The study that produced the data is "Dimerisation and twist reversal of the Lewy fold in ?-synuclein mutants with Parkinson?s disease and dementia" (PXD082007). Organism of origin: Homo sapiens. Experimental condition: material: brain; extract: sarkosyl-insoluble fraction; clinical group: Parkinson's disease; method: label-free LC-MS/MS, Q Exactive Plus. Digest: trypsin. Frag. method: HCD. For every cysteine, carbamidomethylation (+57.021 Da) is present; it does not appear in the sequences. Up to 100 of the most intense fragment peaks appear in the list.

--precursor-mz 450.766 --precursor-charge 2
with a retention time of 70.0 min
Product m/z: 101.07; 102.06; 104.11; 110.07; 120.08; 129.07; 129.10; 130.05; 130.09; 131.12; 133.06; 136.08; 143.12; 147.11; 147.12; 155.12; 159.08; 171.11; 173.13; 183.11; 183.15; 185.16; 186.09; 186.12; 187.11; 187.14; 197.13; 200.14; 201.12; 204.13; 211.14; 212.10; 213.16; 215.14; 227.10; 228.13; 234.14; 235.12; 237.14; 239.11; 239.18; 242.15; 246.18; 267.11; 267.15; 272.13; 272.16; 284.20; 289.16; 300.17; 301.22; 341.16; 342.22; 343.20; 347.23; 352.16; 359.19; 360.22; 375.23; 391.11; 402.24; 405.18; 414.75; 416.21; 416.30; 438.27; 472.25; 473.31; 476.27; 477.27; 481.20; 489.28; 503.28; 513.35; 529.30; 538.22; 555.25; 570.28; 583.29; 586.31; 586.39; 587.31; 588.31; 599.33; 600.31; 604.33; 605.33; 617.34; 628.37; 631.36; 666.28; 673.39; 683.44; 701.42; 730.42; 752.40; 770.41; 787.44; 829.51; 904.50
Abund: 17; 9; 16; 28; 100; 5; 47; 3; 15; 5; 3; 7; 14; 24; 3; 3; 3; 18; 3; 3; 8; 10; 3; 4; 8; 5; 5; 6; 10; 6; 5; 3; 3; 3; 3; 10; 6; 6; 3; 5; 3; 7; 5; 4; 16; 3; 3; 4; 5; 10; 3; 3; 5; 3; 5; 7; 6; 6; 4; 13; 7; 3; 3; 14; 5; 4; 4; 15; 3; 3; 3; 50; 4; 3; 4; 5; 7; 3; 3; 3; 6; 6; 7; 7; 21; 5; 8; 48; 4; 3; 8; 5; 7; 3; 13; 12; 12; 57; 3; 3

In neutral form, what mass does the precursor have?
Multiplying (m/z − 1.00728) by 2 gives a neutral mass of 899.517 Da.

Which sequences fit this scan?
LGLQSLRN
Confidence: 99%
Also possible: nothing close

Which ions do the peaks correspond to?
101.07 Imm-Q | 133.06 y1 | 143.12 a2 | 171.11 b2 | 272.13 y2-NH3 | 284.20 b3 | 289.16 y2 | 300.17 y5-H2O 2+ | 402.24 y3 | 472.25 y4-NH3 | 489.28 y4 | 599.33 y5-H2O | 600.31 y5-NH3 | 617.34 y5 | 730.42 y6 | 770.41 y7-NH3 | 787.44 y7

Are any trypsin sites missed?
Cleavage did not occur after R7; the total is 1.

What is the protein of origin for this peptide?
ADP-ribosylation factor 4 (ARF4, P18085), residues 143 to 150.